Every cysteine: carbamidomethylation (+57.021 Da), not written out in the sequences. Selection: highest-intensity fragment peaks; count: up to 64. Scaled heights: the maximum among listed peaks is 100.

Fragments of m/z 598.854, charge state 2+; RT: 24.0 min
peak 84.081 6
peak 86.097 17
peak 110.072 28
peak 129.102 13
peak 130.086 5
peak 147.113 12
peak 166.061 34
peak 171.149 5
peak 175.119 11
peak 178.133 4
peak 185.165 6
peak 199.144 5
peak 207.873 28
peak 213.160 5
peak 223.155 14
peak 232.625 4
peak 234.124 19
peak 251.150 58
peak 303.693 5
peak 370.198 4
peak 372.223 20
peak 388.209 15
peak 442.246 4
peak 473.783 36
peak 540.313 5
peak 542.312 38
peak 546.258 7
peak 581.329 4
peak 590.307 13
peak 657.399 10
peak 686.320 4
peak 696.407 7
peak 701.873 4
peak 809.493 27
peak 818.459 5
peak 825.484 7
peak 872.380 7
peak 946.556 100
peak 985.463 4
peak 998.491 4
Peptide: IHHLRPAPGAK (0.99)
Molecular formula: C54H89N19O12; Cleavages seen: 7 of 10; Residues the ladder does not order: P6-A7, P8-A10
Ions assigned: y1 (147.11), y4 (372.22), y6 (540.31), y7 (696.41), y8 (809.49), y9 (946.56), y9^2 (473.78), y10^2 (542.31), b2 (251.15), b3 (388.21), b5 (657.40), b7 (825.48), y1-H2O (129.10), y1-NH3 (130.09), b3-H2O (370.20), a2 (223.16), K-NH3 immonium (84.08), L/I immonium (86.10), H immonium (110.07)

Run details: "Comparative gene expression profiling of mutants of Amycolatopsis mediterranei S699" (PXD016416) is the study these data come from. Sample origin: Amycolatopsis mediterranei S699. Sample details: material: cells. Peptides were produced with trypsin as the protease. Which instrument? Q Exactive.